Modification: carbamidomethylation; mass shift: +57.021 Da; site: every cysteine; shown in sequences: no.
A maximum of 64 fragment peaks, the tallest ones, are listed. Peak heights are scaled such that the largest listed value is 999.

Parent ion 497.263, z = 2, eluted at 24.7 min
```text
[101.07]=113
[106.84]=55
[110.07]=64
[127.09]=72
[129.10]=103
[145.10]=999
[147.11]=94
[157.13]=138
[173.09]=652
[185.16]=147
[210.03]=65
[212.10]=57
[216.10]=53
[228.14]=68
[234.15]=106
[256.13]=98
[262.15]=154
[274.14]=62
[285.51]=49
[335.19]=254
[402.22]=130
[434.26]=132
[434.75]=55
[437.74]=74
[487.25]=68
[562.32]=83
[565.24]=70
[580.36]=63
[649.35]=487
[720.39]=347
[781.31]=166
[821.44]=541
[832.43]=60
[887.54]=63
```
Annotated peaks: 101.07: imm(Q) | 129.10: y(1)-H2O | 145.10: a(2) | 147.11: y(1) | 173.09: b(2) | 216.10: internal-SQ | 228.14: internal-QV | 234.15: y(2) | 256.13: b(3)-H2O | 274.14: b(3) | 335.19: y(3) | 402.22: y(8)-H2O^2 | 434.26: y(4) | 437.74: y(9)-H2O^2 | 562.32: y(5) | 649.35: y(6) | 720.39: y(7) | 821.44: y(8)
Proposed sequence: TATASQVTSK (prob. 0.99)
Formula: C40H72N12O17
Bonds covered: 8 of 9
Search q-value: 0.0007
Precursor neutral mass: 992.511 Da
Order not shown by the fragments: T1-A2

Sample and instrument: The protein sample was treated with trypsin for digestion. The fragmentation method was HCD, and the measurements were made on Q Exactive.